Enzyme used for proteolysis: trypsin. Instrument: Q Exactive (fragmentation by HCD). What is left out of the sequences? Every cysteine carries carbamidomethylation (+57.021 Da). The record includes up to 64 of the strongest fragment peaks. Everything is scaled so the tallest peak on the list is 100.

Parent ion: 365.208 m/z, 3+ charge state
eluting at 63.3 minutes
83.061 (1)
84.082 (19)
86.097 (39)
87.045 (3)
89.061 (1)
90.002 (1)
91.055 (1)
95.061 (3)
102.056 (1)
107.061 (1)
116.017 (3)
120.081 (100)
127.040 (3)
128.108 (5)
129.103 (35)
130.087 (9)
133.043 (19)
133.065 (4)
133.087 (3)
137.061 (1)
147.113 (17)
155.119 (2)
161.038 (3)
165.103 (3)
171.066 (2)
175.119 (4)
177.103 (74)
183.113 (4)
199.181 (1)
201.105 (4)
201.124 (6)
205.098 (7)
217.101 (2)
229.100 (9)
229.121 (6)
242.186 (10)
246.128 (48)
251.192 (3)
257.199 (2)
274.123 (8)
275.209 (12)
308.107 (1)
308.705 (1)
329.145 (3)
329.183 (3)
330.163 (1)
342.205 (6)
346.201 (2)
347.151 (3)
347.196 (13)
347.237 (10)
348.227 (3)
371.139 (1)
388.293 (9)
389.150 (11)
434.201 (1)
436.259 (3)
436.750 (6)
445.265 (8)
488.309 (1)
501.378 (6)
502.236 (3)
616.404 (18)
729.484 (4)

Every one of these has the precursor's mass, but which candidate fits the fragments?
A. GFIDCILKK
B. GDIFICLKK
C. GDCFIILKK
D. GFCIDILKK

D, sequence GFCIDILKK.

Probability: 99%
Fragment ions: K-NH3 immonium at 84.082 | L/I immonium at 86.097 | F immonium at 120.081 | y1-H2O at 129.103 | y1-NH3 at 130.087 | C(cam) immonium at 133.043 | y1 at 147.113 | a2 at 177.103 | int ID-CO at 201.124 | b2 at 205.098 | int ID at 229.121 | int LK at 242.186 | int CI-CO at 246.128 | y4++ at 251.192 | y2-H2O at 257.199 | int CI at 274.123 | y2 at 275.209 | int FC at 308.107 | y5++ at 308.705 | int IDI at 342.205 | y8+++ at 346.201 | y3 at 388.293 | int CID at 389.150 | y7-H2O++ at 436.259 | y7-NH3++ at 436.750 | y7++ at 445.265 | y4 at 501.378 | int CIDI at 502.236 | y5 at 616.404 | y6 at 729.484